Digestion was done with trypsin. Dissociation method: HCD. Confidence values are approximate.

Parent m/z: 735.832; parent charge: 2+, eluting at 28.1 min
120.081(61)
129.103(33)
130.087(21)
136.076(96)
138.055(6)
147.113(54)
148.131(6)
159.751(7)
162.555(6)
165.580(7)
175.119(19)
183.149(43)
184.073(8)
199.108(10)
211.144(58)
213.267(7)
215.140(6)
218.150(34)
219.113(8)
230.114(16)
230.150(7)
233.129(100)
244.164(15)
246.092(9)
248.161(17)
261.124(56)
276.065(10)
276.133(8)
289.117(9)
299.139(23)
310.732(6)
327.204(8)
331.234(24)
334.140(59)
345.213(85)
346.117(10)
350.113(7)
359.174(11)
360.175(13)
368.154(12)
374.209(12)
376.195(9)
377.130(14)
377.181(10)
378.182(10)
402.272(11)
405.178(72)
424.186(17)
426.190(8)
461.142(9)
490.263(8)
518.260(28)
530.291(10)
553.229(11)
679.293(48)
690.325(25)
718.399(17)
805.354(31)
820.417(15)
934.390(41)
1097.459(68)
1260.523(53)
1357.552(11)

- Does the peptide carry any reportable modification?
  Yes. Present: carbamidomethylation on C7.

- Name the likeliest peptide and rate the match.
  {"LPYYEDC(cam)GQPTK": "confident"}

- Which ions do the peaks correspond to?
  - 129.103: y1-H2O
- 130.087: y1-NH3
- 136.076: imm. Y
- 147.113: y1
- 183.149: a2
- 199.108: int. PT
- 211.144: b2
- 230.150: y2-H2O
- 233.129: int. PY-CO
- 248.161: y2
- 261.124: int. PY
- 276.065: int. DC(cam)
- 327.204: y3-H2O
- 345.213: y3
- 346.117: int. C(cam)GQ
- 374.209: b3
- 424.186: int. PYY
- 461.142: int. DC(cam)GQ
- 530.291: y5
- 553.229: int. PYYE
- 679.293: y11²⁺
- 690.325: y6
- 805.354: y7
- 934.390: y8
- 1097.459: y9
- 1260.523: y10

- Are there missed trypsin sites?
  No.